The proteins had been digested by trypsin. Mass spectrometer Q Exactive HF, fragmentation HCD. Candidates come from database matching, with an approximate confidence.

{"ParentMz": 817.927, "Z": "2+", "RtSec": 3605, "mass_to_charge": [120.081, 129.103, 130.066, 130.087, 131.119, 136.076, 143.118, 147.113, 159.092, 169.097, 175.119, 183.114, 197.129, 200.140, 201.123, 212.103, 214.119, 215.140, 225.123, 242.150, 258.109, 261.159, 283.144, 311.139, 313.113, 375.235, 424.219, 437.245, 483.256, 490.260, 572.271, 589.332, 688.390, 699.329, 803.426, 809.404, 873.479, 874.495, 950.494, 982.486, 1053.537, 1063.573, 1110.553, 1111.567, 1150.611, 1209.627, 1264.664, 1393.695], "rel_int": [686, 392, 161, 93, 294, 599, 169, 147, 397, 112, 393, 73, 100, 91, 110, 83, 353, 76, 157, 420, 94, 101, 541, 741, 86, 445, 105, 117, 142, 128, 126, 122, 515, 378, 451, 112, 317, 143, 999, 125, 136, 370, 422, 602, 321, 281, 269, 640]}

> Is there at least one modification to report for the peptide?
No, none.

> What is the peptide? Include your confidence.
LQENSLFDVVDSIR (confidence 99%)

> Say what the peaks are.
{"120.081": "immonium F", "175.119": "y_1", "183.114": "SL-18 internal", "201.123": "SL internal", "225.123": "b_2-17", "242.150": "b_2", "258.109": "QE internal", "261.159": "LF internal", "375.235": "y_3", "490.260": "y_4", "572.271": "b_5", "589.332": "y_5", "803.426": "y_7", "809.404": "precursor-17(2+)", "950.494": "y_8", "1063.573": "y_9", "1150.611": "y_10", "1264.664": "y_11", "1393.695": "y_12"}

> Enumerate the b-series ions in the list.
b2 and b5.